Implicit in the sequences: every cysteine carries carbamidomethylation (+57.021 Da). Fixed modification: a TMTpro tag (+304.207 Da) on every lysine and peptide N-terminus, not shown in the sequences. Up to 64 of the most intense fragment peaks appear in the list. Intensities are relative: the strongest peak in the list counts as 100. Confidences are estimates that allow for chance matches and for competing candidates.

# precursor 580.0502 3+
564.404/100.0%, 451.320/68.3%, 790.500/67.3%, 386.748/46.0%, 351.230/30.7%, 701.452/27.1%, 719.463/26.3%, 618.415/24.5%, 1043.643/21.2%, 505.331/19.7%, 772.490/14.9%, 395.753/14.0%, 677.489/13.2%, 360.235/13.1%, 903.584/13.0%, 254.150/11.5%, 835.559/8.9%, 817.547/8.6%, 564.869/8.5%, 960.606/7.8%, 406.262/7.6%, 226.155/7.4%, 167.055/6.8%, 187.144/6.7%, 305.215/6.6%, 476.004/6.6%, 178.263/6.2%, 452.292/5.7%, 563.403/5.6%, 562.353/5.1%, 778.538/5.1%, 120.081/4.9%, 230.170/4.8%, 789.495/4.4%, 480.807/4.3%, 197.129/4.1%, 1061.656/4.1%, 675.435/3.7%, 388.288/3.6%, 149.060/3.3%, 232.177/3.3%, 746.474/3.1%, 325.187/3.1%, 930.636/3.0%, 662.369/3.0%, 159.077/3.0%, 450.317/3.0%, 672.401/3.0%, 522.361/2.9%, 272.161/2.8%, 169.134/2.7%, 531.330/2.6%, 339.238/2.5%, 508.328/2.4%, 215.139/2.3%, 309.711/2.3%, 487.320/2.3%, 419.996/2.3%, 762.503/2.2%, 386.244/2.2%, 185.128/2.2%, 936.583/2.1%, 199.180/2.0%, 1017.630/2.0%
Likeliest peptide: TVLTALGTILK - 99%
Modifications: only the fixed ones
Molecular formula: C68[13C]14H146N14[15N]4O21
Theoretical neutral mass: 1737.1261 Da
Explained intensity: 68%
Bonds covered: 10 of 10
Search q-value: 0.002
Protein: Myoglobin (Mb, P04247)
Taxon: Mus musculus
Order not shown by the fragments: none
Fragment ions: 451.320: y1 | 564.404: y2 | 677.489: y3 | 778.538: y4 | 835.559: y5 | 406.262: b1 | 505.331: b2 | 618.415: b3 | 719.463: b4 | 790.500: b5 | 903.584: b6 | 960.606: b7 | 1061.656: b8 | 817.547: y5-H2O | 930.636: y6-H2O | 487.320: b2-H2O | 701.452: b4-H2O | 772.490: b5-H2O | 1043.643: b8-H2O | 762.503: a5 | 159.077: internal GT | 185.128: internal AL | 187.144: internal LT-CO | 197.129: internal LT-H2O | 215.139: internal LT | 254.150: internal LGT-H2O | 272.161: internal LGT | 305.215: tag ion

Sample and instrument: The sample was taken from Mus musculus. Sample details: material: heart. Protein cleavage by trypsin. Peptides were fragmented with HCD and the spectra were recorded on Orbitrap Fusion Lumos.